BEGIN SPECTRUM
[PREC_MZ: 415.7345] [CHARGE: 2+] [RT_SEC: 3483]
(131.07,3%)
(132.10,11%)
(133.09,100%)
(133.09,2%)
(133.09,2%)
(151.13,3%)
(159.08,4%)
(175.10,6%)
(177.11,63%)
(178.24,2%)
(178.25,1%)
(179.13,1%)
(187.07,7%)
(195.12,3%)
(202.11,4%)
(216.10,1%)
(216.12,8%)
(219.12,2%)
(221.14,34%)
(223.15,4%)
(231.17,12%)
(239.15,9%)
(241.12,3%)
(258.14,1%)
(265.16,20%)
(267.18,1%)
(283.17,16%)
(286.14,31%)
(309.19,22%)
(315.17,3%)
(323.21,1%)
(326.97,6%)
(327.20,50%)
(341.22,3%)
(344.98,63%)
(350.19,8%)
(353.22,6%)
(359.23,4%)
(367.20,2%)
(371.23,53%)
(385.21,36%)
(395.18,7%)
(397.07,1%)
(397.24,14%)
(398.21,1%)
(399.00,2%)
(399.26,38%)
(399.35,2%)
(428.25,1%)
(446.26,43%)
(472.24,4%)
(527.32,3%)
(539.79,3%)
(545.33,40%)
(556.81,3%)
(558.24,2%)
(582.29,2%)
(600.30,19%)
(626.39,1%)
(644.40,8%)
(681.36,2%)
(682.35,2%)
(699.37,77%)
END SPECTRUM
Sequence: DAVVSQVL
ID confidence: very high
Mods: none | Theoretical neutral mass: 829.4545 Da | Mass error: -0.1 ppm | Intensity explained: 36% | Protein match: Charged multivesicular body protein 2a (CHMP2A, O43633) | Protein positions: 161-168 | Species: Homo sapiens | Residues the ladder does not order: D1-A2
Peak labels:
b7+ 699.37
y4+ 446.26
y5+ 545.33
b4+ 385.21
b3+ 286.14
b6+ 600.30
y2+ 231.17
y1+ 132.10
y6+ 644.40
b2+ 187.07
b5+ 472.24
a2+ 159.08
y3+ 359.23
y3-H2O+ 341.22
int. VSQ 315.17
y5-H2O+ 527.32
b7-H2O+ 681.36
b6-H2O+ 582.29
b7-NH3+ 682.35
b4-H2O+ 367.20
y6-H2O+ 626.39
y4-H2O+ 428.25
a3+ 258.14

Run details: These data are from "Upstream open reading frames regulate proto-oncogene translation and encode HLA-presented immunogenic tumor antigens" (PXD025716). organism=Homo sapiens. Immunopeptidome study searching for HLA class I ligands derived from upstream open reading frames (uORFs) in malignant and benign tissues to find tumor-associated antigens. This deposit holds only benign CD34-enriched hematopoietic progenitor cells from five donors, each measured in 3 to 5 technical replicate injections. Recorded for this sample: material: CD34-enriched hematopoietic progenitor cells from mobilized blood; clinical group: benign (no hematological malignancy); extract: HLA class I peptides (W6/32 immunoaffinity); method: nano-LC-MS/MS, Orbitrap Fusion Lumos, CID, positive. Enzyme field: none; sample not digested. Dissociation method: CID.